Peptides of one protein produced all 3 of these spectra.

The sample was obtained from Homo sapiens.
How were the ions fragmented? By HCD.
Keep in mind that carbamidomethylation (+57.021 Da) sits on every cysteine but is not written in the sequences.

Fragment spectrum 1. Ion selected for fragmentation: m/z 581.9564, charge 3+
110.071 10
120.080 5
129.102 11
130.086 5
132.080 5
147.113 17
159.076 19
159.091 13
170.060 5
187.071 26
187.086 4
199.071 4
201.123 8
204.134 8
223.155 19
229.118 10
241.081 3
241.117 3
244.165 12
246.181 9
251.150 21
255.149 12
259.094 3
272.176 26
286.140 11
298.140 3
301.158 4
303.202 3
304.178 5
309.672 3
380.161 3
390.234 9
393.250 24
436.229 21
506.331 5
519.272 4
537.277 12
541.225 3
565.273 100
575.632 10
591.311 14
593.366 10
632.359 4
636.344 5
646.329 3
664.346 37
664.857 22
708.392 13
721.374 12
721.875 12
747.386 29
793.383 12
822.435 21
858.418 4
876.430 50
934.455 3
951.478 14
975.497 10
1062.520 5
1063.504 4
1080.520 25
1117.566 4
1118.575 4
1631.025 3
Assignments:
  110.071 Imm-H
  120.080 Imm-F
  129.102 y(1)-H2O+
  130.086 y(1)-NH3+
  147.113 y(1)+
  201.123 internal-SI
  223.155 a(2)+
  229.118 internal-EV
  241.081 internal-EE-H2O
  246.181 y(2)+
  251.150 b(2)+
  259.094 internal-EE
  304.178 b(3)-H2O+
  393.250 y(3)+
  436.229 b(4)+
  506.331 y(4)+
  537.277 a(5)+
  565.273 b(5)+
  593.366 y(5)+
  636.344 a(6)+
  646.329 b(6)-H2O+
  664.346 b(6)+
  708.392 y(6)+
  793.383 b(7)+
  822.435 y(7)+
  934.455 y(8)-NH3+
  951.478 y(8)+
  1080.520 y(9)+
ID: HIANEVEENDSIFVK (very high)

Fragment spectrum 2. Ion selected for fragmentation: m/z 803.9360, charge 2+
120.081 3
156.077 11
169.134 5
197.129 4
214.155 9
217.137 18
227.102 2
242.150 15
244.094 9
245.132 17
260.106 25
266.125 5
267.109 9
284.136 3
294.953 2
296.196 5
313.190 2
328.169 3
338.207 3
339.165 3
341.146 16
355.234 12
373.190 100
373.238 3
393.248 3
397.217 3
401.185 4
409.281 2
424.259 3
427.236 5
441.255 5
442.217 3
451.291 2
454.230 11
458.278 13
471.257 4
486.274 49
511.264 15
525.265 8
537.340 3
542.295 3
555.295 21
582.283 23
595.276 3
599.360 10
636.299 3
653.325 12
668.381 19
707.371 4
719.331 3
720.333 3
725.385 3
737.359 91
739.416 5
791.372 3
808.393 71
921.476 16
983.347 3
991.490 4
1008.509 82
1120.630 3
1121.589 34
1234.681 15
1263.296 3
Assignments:
  156.077 y(1)+
  214.155 internal-QL-CO
  217.137 a(2)+
  227.102 internal-PE
  242.150 internal-QL
  244.094 internal-EN
  245.132 b(2)+
  260.106 internal-MQ
  266.125 y(2)-H2O+
  267.109 y(2)-NH3+
  284.136 y(2)+
  341.146 internal-PEN
  355.234 internal-QLI
  373.190 b(3)+
  397.217 y(3)+
  454.230 internal-PENL
  458.278 a(4)+
  486.274 b(4)+
  511.264 y(4)+
  599.360 b(5)+
  668.381 b(6)-H2O+
  720.333 y(6)-NH3+
  737.359 y(6)+
  791.372 y(7)-NH3+
  808.393 y(7)+
  921.476 y(8)+
  991.490 y(9)-NH3+
  1008.509 y(9)+
  1121.589 y(10)+
  1234.681 y(11)+
ID: IMQLISIAPENLQH (very high)

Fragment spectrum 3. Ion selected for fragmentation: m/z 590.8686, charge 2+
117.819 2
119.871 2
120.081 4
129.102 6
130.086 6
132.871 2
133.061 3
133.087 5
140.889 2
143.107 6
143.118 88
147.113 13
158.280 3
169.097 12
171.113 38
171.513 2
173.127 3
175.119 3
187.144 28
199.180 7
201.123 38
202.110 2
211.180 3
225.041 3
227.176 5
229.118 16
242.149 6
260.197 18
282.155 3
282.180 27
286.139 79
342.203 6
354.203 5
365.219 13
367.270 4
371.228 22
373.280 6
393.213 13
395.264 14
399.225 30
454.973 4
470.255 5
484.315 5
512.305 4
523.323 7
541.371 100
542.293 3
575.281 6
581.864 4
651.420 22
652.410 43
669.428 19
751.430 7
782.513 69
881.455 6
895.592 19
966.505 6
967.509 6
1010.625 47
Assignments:
  129.102 y(1)-H2O+
  130.086 y(1)-NH3+
  143.118 a(2)+
  147.113 y(1)+
  169.097 internal-PA
  171.113 b(2)+
  199.180 internal-IL-CO
  201.123 internal-ID-CO
  227.176 internal-IL
  229.118 internal-ID
  242.149 internal-LQ
  260.197 y(2)+
  282.180 internal-PAI
  286.139 b(3)+
  342.203 internal-IDI
  371.228 a(4)+
  373.280 y(3)+
  395.264 internal-PAII
  399.225 b(4)+
  484.315 a(5)+
  512.305 b(5)+
  541.371 y(5)+
  581.864 p-H2O++
  669.428 y(6)+
  782.513 y(7)+
  895.592 y(8)+
  1010.625 y(9)+
ID: GIDILQPAIIK (very high)

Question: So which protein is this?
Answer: Fanconi anemia group D2 protein (FANCD2, Q9BXW9).

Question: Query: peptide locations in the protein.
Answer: HIANEVEENDSIFVK (36-50), GIDILQPAIIK (141-151), IMQLISIAPENLQH (196-209).

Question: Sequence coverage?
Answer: 3% of the sequence (40 out of 1451 residues).